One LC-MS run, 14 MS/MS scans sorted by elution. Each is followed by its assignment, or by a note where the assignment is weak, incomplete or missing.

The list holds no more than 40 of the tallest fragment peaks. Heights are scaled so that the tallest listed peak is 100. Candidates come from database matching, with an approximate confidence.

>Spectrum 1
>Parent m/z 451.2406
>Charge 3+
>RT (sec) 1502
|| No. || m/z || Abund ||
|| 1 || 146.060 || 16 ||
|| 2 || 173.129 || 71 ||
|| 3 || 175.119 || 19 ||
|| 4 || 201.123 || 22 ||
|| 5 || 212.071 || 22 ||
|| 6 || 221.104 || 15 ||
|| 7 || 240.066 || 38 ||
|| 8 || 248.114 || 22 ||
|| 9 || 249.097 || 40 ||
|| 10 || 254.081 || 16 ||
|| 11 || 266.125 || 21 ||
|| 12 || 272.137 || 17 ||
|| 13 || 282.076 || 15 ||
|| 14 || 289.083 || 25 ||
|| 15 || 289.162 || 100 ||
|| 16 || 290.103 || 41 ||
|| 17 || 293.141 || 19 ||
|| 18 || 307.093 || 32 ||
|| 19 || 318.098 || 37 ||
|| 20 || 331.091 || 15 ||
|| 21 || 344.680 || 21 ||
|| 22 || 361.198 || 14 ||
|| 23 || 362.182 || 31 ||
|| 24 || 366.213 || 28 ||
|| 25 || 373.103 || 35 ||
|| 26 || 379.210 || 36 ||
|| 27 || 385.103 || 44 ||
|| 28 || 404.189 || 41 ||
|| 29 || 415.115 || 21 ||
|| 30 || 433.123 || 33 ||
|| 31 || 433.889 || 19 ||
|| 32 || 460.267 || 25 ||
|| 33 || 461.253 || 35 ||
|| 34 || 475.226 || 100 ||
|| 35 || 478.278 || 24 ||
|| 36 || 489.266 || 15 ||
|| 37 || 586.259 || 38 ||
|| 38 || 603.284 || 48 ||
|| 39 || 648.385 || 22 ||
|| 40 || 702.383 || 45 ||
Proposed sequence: QHIVLGTQADNR
Match confidence: confident
Monoisotopic mass: 1350.7004 Da
Matched intensity: 53%
Species: Aspergillus oryzae
Order not fixed by the main ion series: Q1-H2, L5-G6
Fragment assignments:
  175.119 y1
  248.114 b2-H2O
  249.097 b2-NH3
  266.125 b2
  272.137 y2-NH3
  289.162 y2
  293.141 y5-H2O++
  361.198 b3-H2O
  362.182 b3-NH3
  366.213 b7-H2O++
  379.210 b3
  404.189 y3
  460.267 b4-H2O
  461.253 b4-NH3
  475.226 y4
  478.278 b4
  586.259 y5-NH3
  603.284 y5
  648.385 b6

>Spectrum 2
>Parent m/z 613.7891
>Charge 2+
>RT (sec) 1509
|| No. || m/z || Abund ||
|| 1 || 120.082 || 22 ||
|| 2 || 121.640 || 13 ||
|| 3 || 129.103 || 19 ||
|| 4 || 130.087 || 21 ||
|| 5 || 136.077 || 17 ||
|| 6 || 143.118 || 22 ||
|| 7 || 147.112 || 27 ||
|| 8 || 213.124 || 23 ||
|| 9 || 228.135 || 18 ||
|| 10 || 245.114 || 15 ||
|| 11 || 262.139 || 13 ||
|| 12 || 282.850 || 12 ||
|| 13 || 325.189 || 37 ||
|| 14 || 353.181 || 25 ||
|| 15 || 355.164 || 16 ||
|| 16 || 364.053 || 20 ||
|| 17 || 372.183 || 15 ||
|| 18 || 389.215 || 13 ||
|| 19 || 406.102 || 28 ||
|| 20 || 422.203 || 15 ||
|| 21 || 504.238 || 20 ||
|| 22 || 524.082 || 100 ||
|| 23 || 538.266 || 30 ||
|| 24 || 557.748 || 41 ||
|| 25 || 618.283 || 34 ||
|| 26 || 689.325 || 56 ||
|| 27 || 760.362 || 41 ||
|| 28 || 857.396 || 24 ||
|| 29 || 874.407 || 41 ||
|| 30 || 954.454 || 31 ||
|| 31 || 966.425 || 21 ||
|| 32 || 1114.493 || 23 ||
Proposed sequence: [-17.0265]-QAGLNAANDNQK
Match confidence: confident
Monoisotopic mass: 1225.5687 Da
Matched intensity: 44%
Species: Aspergillus oryzae
Order not fixed by the main ion series: Q1-L4, N10-Q11
Fragment assignments:
  129.103 y1-H2O
  130.087 y1-NH3
  147.112 y1
  325.189 a4
  353.181 b4
  372.183 y3-NH3
  389.215 y3
  504.238 y4
  538.266 b6
  618.283 y5
  689.325 y6
  760.362 y7
  874.407 y8

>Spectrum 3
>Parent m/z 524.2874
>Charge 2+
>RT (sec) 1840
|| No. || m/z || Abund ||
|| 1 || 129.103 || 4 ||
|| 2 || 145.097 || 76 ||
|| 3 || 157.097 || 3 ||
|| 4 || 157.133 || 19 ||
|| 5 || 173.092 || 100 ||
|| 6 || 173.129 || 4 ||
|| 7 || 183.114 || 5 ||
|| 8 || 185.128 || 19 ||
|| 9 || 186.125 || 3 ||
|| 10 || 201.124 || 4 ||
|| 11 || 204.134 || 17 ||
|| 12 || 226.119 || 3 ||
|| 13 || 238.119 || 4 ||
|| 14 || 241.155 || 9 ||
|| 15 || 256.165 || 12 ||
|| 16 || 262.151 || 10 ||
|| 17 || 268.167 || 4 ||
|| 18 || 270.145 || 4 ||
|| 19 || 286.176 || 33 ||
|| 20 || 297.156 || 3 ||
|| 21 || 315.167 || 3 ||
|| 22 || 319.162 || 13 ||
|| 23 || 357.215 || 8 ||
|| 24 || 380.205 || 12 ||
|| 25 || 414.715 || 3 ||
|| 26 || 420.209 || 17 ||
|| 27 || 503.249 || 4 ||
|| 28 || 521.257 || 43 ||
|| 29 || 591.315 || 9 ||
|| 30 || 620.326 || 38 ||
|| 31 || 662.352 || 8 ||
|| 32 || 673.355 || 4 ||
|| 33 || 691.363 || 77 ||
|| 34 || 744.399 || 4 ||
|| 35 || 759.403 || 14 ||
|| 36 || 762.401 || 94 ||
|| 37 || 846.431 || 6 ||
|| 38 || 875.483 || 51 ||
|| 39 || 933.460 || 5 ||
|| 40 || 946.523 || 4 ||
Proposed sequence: TALASLMANR
Match confidence: likely
Fragment assignments:
  145.097 a2
  157.133 int(AL-CO)
  173.092 b2
  173.129 int(SL-CO)
  183.114 int(SL-H2O)
  185.128 int(AL)
  201.124 int(SL)
  256.165 int(ALA)
  268.167 b3-H2O
  286.176 b3
  357.215 b4
  673.355 y6-H2O
  691.363 y6
  744.399 y7-H2O
  759.403 b8
  762.401 y7
  875.483 y8
  946.523 y9

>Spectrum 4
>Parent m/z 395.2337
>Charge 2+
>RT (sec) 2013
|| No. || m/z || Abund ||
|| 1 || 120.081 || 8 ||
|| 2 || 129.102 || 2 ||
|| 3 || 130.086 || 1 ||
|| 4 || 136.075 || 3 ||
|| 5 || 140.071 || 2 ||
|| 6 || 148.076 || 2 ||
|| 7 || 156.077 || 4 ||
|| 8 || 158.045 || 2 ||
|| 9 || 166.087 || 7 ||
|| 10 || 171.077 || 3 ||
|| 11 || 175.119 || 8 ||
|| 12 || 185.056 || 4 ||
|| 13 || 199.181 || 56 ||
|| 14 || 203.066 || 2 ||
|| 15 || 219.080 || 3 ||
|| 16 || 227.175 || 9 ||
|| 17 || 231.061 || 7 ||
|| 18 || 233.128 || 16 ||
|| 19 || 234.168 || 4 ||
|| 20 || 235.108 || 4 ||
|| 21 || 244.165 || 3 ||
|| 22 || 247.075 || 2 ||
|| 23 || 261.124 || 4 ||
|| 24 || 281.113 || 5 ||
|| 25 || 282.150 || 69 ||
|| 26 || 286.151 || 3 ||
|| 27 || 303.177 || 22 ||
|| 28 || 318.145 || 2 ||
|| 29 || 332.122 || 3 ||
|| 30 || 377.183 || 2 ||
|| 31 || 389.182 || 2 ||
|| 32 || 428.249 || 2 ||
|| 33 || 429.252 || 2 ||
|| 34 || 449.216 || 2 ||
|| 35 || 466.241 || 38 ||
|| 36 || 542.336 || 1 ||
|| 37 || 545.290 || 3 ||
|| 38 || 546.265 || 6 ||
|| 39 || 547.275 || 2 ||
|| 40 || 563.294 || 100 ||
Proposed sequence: LIPYGAR
Match confidence: likely
Fragment assignments:
  136.075 imm(Y)
  175.119 y1
  199.181 a2
  227.175 b2
  233.128 int(PY-CO)
  261.124 int(PY)
  282.150 y5++
  286.151 y3-NH3
  303.177 y3
  318.145 int(PYG)
  389.182 int(PYGA)
  449.216 y4-NH3
  466.241 y4
  546.265 y5-NH3
  563.294 y5

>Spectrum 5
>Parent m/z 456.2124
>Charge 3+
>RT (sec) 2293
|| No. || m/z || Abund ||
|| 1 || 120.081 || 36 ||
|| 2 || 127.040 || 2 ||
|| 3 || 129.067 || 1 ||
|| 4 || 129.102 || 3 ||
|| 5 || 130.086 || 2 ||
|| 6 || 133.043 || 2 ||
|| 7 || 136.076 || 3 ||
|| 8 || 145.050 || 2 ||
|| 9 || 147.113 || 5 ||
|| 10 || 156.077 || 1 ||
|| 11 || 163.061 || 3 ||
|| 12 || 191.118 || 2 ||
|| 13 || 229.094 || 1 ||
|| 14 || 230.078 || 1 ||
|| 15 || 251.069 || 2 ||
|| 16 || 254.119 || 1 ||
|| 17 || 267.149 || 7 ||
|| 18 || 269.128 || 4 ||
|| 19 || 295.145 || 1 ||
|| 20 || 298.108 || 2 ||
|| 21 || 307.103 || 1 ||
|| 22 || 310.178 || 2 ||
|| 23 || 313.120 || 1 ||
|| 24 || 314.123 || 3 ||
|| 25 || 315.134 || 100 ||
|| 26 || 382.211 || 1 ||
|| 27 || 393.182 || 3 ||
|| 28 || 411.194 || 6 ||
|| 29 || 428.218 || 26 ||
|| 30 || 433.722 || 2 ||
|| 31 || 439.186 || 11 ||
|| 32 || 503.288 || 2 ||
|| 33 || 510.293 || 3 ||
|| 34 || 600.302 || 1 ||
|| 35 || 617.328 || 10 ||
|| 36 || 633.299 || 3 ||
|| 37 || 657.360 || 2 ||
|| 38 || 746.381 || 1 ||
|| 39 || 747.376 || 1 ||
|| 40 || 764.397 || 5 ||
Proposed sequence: FAGAC[+57.0215]NIDSHFK
Match confidence: probable
Monoisotopic mass: 1365.6136 Da
Matched intensity: 20%
Species: Aspergillus oryzae
Order not fixed by the main ion series: F1-N6, D8-F11
Fragment assignments:
  120.081 imm(F)
  129.102 y1-H2O
  130.086 y1-NH3
  133.043 imm(C(cam))
  147.113 y1
  191.118 a2
  633.299 y5
  746.381 y6

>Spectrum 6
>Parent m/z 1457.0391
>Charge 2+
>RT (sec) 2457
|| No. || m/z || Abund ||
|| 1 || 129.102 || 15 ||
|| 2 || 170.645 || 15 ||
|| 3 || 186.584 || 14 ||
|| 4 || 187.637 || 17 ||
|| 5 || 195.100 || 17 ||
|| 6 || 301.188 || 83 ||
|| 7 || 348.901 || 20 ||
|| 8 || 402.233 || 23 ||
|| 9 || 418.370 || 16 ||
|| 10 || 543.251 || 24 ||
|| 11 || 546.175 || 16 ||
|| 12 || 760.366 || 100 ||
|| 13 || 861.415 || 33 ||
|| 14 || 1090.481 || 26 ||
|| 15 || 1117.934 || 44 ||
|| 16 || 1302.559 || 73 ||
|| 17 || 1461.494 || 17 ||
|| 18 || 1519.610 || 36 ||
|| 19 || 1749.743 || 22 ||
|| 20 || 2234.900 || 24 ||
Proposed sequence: GC[+57.0215]C[+57.0215]SVDPC[+57.0215]DLDDGC[+57.0215]PDNDTPTC[+57.0215]TPGK
Match confidence: probable
Monoisotopic mass: 2912.0663 Da
Matched intensity: 71%
Species: Aspergillus oryzae
Order not fixed by the main ion series: G1-D6, P7-D12, G13-C14, P15-D16, N17-D18, P20-C22, P24-K26
Fragment assignments:
  129.102 y1-H2O
  301.188 y3
  402.233 y4
  546.175 b5-H2O
  760.366 y7
  861.415 y8
  1090.481 y10
  1117.934 y20++
  1302.559 y12
  1519.610 y14

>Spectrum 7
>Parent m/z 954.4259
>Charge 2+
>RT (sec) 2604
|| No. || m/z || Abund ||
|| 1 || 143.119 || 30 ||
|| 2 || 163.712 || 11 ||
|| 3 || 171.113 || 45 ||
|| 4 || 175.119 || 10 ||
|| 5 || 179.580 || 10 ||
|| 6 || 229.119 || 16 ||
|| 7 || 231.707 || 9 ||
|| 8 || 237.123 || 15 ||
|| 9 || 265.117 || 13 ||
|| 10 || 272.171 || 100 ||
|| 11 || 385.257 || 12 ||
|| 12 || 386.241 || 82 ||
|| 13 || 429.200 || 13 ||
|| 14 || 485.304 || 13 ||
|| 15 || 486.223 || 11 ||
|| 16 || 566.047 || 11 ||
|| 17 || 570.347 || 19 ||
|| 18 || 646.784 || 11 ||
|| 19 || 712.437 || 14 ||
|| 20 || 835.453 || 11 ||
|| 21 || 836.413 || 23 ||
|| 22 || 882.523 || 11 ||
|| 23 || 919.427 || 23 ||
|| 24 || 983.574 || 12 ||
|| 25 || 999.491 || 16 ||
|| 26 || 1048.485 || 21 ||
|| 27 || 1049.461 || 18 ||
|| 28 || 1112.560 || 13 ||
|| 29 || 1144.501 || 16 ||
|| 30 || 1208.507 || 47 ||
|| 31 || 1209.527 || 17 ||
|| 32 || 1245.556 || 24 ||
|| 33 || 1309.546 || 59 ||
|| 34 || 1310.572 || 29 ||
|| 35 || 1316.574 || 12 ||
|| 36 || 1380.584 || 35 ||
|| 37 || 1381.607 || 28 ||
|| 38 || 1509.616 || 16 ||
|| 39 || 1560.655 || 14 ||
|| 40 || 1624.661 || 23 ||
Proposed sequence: AVLDEATC[+57.0215]ESM[+15.9949]DNALPR
Match confidence: confident
Monoisotopic mass: 1906.8401 Da
Matched intensity: 57%
Species: Aspergillus oryzae
Order not fixed by the main ion series: A1-V2, S10-D12, N13-A14
Fragment assignments:
  143.119 a2
  171.113 b2
  175.119 y1
  229.119 int(LD)
  272.171 y2
  385.257 y3
  429.200 int(LDEA)
  570.347 y5
  919.427 y8
  1048.485 y9
  1144.501 y10-CH4SO
  1208.507 y10
  1245.556 y11-CH4SO
  1309.546 y11
  1380.584 y12
  1509.616 y13
  1560.655 y14-CH4SO
  1624.661 y14

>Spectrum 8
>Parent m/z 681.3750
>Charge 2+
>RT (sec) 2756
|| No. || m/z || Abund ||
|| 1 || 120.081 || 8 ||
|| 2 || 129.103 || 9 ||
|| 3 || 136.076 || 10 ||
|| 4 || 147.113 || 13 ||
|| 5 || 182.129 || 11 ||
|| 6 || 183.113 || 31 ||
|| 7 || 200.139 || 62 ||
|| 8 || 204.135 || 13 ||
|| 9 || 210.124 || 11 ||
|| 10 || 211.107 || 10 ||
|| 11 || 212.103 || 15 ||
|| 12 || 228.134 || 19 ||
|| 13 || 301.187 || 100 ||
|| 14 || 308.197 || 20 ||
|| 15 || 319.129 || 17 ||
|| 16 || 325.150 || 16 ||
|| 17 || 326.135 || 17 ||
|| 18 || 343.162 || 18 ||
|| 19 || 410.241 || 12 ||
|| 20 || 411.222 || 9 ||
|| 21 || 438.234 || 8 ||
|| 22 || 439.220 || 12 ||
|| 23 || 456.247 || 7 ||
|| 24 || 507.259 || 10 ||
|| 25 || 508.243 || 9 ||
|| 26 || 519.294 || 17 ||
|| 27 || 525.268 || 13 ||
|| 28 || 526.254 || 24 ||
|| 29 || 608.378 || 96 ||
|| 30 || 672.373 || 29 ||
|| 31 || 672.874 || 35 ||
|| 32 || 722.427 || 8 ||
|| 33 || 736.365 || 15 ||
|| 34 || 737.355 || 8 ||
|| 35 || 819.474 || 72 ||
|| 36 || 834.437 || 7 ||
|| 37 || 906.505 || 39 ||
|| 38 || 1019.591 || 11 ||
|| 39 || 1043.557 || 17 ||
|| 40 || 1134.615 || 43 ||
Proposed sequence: QVDLSPNPPLPGK
Match confidence: confident
Monoisotopic mass: 1360.7351 Da
Matched intensity: 87%
Species: Aspergillus oryzae
Order not fixed by the main ion series: Q1-V2, P8-L10
Fragment assignments:
  129.103 y1-H2O
  147.113 y1
  200.139 a2
  204.135 y2
  210.124 b2-H2O
  211.107 b2-NH3
  212.103 int(PN)
  228.134 b2
  301.187 y3
  308.197 int(PPL)
  325.150 b3-H2O
  326.135 b3-NH3
  343.162 b3
  410.241 y8++
  438.234 b4-H2O
  439.220 b4-NH3
  456.247 b4
  519.294 int(PNPPL)
  525.268 b5-H2O
  526.254 b5-NH3
  608.378 y6
  672.373 parent-H2O++
  672.874 parent-H2O++ M+1
  722.427 y7
  736.365 b7-H2O
  819.474 y8
  906.505 y9
  1019.591 y10
  1043.557 b10-H2O
  1134.615 y11

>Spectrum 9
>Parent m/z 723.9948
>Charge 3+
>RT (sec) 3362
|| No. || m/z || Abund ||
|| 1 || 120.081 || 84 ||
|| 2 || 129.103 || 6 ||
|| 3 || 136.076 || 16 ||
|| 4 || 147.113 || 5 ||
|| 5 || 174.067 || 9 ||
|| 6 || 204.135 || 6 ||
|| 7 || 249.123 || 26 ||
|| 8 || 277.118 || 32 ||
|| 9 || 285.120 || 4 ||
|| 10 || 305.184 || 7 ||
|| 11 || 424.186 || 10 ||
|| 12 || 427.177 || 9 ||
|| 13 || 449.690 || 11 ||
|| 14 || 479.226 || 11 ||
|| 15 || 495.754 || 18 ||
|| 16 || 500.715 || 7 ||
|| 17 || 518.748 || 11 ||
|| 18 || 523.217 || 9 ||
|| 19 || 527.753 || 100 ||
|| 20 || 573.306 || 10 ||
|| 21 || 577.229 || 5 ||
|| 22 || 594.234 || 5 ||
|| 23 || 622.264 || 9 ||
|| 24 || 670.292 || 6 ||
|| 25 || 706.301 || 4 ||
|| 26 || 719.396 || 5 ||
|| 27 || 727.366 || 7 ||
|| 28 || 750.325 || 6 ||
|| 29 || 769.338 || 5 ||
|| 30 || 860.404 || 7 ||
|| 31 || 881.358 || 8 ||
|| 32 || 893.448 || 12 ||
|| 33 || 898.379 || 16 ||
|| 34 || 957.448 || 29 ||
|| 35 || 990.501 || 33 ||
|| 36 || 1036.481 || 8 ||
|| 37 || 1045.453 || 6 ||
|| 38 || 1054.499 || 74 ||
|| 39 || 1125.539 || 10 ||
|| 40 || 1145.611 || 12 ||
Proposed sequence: FEFVM[+15.9949]NNFAPPDM[+15.9949]VGHTGK
Match confidence: confident
Monoisotopic mass: 2168.9659 Da
Matched intensity: 81%
Species: Aspergillus oryzae
Order not fixed by the main ion series: F1-E2, V4-M5, D12-H16
Fragment assignments:
  120.081 imm(F)
  129.103 y1-H2O
  147.113 y1
  204.135 y2
  249.123 a2
  277.118 b2
  305.184 y3
  424.186 b3
  479.226 y9++
  495.754 y10-CH4SO++
  518.748 y10-H2O++
  527.753 y10++
  670.292 b5
  727.366 y7-H2O
  860.404 y8
  881.358 b7-NH3
  893.448 y9-CH4SO
  898.379 b7
  957.448 y9
  990.501 y10-CH4SO
  1036.481 y10-H2O
  1045.453 b8
  1054.499 y10
  1125.539 y11

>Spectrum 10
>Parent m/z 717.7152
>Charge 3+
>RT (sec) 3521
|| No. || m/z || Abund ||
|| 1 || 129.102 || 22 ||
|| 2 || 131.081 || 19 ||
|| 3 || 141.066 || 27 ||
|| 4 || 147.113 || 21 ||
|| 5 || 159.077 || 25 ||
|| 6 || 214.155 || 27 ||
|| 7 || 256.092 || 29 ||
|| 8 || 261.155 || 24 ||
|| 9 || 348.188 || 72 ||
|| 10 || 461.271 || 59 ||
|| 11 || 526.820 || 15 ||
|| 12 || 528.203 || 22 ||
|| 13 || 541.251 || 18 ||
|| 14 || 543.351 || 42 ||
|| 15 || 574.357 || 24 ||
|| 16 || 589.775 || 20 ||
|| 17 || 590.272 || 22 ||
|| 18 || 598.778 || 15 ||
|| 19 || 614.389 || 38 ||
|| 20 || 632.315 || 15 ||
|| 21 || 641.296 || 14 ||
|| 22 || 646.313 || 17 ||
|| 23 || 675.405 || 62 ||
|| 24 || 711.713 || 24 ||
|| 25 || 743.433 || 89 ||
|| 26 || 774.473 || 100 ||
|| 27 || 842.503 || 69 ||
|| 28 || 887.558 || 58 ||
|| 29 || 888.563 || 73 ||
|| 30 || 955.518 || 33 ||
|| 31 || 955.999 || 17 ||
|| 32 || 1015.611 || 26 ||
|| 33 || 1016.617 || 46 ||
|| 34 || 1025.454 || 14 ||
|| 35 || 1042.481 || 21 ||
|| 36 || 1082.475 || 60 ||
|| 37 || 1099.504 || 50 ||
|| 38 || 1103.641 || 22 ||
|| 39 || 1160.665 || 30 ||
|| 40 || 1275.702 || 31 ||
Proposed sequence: QLIDRDDADGPLVEAPSLVK
Match confidence: probable
Monoisotopic mass: 2150.1219 Da
Matched intensity: 41%
Species: Aspergillus oryzae
Order not fixed by the main ion series: Q1-D9, P16-V19
Fragment assignments:
  129.102 y1-H2O
  147.113 y1
  214.155 a2
  526.820 y10++
  541.251 b10-H2O++
  543.351 y5
  589.775 b11-H2O++
  590.272 b11-NH3++
  598.778 b11++
  614.389 y6
  646.313 b12-H2O++
  711.713 parent-H2O+++
  743.433 y7
  842.503 y8
  1025.454 b9-NH3
  1042.481 b9
  1082.475 b10-NH3
  1099.504 b10
Likely co-fragmented peptide: GTDGSQIVTILSNK, 2+, precursor 716.88. Ions: b2 159.077, y2 261.155, y3 348.188, y4 461.271, y5 574.357, y6 675.405, y7 774.473, y8 887.558, y9 1015.611

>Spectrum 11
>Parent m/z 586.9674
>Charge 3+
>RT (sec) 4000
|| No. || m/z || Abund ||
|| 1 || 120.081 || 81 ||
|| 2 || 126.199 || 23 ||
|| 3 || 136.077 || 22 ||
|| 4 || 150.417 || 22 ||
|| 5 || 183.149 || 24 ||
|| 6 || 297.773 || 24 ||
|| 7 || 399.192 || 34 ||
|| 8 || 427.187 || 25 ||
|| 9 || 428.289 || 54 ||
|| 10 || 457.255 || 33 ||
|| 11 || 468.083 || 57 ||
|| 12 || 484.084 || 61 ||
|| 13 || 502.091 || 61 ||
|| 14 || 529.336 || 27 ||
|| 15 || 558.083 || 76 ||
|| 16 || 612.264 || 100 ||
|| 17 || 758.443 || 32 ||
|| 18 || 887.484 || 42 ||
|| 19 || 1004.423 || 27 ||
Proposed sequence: [-17.0265]-QSDLNAFIETQTPIAK
Match confidence: probable
Monoisotopic mass: 1757.8836 Da
Matched intensity: 48%
Species: Aspergillus oryzae
Order not fixed by the main ion series: Q1-L4, N5-A6, F7-I8, T10-Q11, P13-K16
Fragment assignments:
  120.081 imm(F)
  399.192 a4
  427.187 b4
  428.289 y4
  529.336 y5
  612.264 b6
  758.443 y7
  887.484 y8

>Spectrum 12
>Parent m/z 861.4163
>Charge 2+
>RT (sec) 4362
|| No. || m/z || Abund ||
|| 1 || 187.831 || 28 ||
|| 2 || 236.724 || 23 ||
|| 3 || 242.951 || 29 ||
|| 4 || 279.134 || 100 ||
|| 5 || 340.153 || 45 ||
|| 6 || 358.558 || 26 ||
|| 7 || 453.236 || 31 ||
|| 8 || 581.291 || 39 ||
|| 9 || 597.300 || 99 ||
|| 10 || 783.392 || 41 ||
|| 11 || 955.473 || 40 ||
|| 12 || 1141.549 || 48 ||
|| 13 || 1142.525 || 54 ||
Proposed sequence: [-17.0265]-QVELQWTAWPESHK
Match confidence: probable
Monoisotopic mass: 1720.8209 Da
Matched intensity: 57%
Species: Aspergillus oryzae
Order not fixed by the main ion series: Q1-E3, T7-A8, P10-K14
Fragment assignments:
  340.153 b3
  453.236 b4
  581.291 b5
  597.300 y5
  783.392 y6
  955.473 y8
  1141.549 y9

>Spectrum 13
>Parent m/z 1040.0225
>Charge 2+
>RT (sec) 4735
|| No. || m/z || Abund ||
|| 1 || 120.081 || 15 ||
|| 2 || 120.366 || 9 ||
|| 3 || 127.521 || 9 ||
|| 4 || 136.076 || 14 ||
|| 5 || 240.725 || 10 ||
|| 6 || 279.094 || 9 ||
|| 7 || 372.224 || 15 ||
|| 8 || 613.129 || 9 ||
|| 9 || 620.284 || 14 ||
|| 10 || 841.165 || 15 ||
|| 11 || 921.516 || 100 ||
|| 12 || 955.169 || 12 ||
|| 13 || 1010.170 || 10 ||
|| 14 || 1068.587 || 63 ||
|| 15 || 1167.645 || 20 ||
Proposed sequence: DYLDEYLVFPPAGVQPQK
Match confidence: probable
Monoisotopic mass: 2078.0361 Da
Matched intensity: 73%
Species: Aspergillus oryzae
Order not fixed by the main ion series: D1-Y2, L3-L7, P10-Q15, P16-K18
Fragment assignments:
  120.081 imm(F)
  136.076 imm(Y)
  279.094 b2
  372.224 y3
  921.516 y9
  1068.587 y10
  1167.645 y11

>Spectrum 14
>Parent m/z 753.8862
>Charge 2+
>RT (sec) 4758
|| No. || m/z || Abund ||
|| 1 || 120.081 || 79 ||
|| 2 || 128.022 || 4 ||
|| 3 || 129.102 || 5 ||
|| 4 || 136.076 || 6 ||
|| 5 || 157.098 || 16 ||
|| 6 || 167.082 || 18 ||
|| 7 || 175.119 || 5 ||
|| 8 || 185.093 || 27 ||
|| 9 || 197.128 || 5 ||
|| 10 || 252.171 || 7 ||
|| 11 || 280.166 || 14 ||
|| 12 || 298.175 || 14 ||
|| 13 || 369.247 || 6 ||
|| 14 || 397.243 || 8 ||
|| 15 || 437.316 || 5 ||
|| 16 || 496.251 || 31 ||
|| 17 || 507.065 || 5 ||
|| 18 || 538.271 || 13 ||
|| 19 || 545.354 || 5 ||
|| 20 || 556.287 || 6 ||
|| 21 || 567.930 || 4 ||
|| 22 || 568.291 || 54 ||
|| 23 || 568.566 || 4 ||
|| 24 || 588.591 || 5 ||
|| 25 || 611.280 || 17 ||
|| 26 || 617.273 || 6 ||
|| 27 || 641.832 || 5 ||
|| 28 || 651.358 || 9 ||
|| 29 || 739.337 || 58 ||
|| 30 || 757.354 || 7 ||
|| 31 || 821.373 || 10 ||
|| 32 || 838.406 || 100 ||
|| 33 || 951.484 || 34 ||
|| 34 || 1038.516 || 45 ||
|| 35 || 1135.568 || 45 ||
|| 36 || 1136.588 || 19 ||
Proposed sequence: [-17.0265]-QLFPSIVQDGYTR
Match confidence: confident
Monoisotopic mass: 1505.7514 Da
Matched intensity: 88%
Species: Aspergillus oryzae
Order not fixed by the main ion series: Q1-L2, G10-T12
Fragment assignments:
  120.081 imm(F)
  136.076 imm(Y)
  157.098 int(PS-CO)
  167.082 int(PS-H2O)
  175.119 y1
  185.093 int(PS)
  197.128 a2
  280.166 int(PSI-H2O)
  298.175 int(PSI)
  397.243 int(PSIV)
  496.251 y4
  538.271 b5-H2O
  556.287 b5
  568.291 y10++
  611.280 y5
  641.832 y11++
  651.358 b6-H2O
  739.337 y6
  821.373 y7-NH3
  838.406 y7
  951.484 y8
  1038.516 y9
  1135.568 y10

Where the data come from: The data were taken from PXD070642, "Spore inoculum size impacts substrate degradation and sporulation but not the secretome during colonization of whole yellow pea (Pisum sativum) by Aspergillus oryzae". Species in the dataset: Lathyrus oleraceus and Aspergillus oryzae RIB40. Recorded for this sample: material: aqueous extract of colonized pea; time: 7 days; medium: whole yellow pea (solid-state fermentation). Digested with trypsin. These spectra were measured on Orbitrap Exploris 480.